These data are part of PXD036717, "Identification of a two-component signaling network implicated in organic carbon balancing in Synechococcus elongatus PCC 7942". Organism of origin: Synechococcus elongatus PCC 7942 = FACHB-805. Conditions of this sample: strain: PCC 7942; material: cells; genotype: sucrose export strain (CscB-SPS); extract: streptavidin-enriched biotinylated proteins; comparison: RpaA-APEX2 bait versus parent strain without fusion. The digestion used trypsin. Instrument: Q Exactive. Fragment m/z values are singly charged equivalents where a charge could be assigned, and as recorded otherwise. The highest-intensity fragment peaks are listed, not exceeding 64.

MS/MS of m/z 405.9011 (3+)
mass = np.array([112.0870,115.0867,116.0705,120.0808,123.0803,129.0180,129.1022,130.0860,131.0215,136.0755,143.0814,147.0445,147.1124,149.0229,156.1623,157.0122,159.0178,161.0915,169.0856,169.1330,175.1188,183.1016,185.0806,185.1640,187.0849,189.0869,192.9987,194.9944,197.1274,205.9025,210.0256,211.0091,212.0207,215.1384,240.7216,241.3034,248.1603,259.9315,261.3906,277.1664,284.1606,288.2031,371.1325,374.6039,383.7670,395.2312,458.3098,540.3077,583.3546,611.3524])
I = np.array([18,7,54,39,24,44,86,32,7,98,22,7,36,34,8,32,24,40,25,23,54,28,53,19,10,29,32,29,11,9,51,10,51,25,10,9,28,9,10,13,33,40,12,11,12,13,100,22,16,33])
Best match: KPVSGAAM(ox)GLIR
Certainty: probable
Modifications: oxidation on M8 | Molecular formula: C52H94N16O15S | Theoretical neutral mass: 1214.6805 Da | Precursor mass error: +0.8 ppm | Backbone bonds with an ion: 5 of 11 | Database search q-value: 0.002 | Neutral mass: 1214.681 Da | Order not fixed by the main ion series: K1-A6, G9-L10
Interpreted peaks: 175.1188: y1, 288.2031: y2, 458.3098: y4, 540.3077: b6, 611.3524: b7, 395.2312: b4-NH3, 583.3546: a7, 112.0870: immonium R-NH3